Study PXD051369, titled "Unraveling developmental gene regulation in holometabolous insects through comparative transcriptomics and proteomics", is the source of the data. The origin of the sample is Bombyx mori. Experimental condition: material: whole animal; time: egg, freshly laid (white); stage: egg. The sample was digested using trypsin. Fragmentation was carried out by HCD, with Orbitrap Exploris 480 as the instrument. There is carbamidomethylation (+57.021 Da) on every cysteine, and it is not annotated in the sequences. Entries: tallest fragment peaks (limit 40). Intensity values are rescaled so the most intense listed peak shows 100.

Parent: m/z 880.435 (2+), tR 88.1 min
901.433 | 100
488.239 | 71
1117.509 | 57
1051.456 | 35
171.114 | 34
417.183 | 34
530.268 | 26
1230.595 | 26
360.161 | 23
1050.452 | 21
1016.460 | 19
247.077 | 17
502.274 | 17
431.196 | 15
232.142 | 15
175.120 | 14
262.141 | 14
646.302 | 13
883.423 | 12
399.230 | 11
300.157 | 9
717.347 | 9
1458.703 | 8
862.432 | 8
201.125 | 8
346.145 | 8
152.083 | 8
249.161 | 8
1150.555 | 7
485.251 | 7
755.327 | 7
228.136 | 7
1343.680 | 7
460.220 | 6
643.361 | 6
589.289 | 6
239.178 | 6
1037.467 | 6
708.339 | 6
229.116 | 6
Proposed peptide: AVMDLITDPSAGTPEDK (prob. 0.90)
Mods: none
Formula: C74H122N18O29S
Matched intensity: 68%
Bonds covered: 11 of 16
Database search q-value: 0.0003
Protein's organism: Bombyx mori
Order taken from the database: A1-V2, P9-S10, A11-G12, P14-E15, D16-K17
Interpreted peaks:
171.11 → b2
247.08 → internal-MD
262.14 → y2
346.15 → internal-VMD
360.16 → internal-MDL
417.18 → b4
488.24 → y4
502.27 → a5
530.27 → b5
589.29 → y5
717.35 → y7
883.42 → y9-H2O
901.43 → y9
1016.46 → y10
1117.51 → y11
1230.60 → y12
1343.68 → y13
1458.70 → y14